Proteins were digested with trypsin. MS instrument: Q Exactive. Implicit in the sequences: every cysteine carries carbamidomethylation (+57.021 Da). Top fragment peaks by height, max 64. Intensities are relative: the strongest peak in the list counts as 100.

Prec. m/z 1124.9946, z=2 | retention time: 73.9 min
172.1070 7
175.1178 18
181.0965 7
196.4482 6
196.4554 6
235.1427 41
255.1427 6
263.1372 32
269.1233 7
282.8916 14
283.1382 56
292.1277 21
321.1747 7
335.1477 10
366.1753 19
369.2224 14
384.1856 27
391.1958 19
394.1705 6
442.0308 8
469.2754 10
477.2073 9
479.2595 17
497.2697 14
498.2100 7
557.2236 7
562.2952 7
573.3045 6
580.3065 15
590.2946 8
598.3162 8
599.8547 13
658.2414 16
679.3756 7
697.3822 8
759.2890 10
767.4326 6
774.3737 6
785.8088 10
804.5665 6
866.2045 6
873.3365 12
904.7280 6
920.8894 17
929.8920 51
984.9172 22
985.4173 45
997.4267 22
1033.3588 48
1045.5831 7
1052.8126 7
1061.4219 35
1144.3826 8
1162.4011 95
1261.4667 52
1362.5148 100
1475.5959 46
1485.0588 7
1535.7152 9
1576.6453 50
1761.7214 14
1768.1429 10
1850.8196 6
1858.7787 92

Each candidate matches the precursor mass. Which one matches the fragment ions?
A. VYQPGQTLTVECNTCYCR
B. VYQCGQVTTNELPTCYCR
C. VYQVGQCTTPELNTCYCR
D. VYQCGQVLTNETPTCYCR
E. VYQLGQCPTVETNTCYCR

A
Ion matches (b and y): 18 for A, 9 for B, 10 for C, 9 for D and 10 for E.

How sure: 0.99
Peak identities:
  175.1178 y1
  235.1427 a2
  263.1372 b2
  283.1382 QPG internal
  292.1277 YQ internal
  335.1477 y2
  384.1856 PGQT internal
  391.1958 b3
  497.2697 PGQTL internal
  498.2100 y3
  598.3162 PGQTLT internal
  658.2414 y4
  759.2890 y5
  774.3737 b7
  873.3365 y6
  920.8894 y15-H2O 2+
  929.8920 y15 2+
  984.9172 y16-H2O 2+
  985.4173 y16-NH3 2+
  1033.3588 y7
  1144.3826 y8-H2O
  1162.4011 y8
  1261.4667 y9
  1362.5148 y10
  1475.5959 y11
  1576.6453 y12
  1761.7214 y14
  1858.7787 y15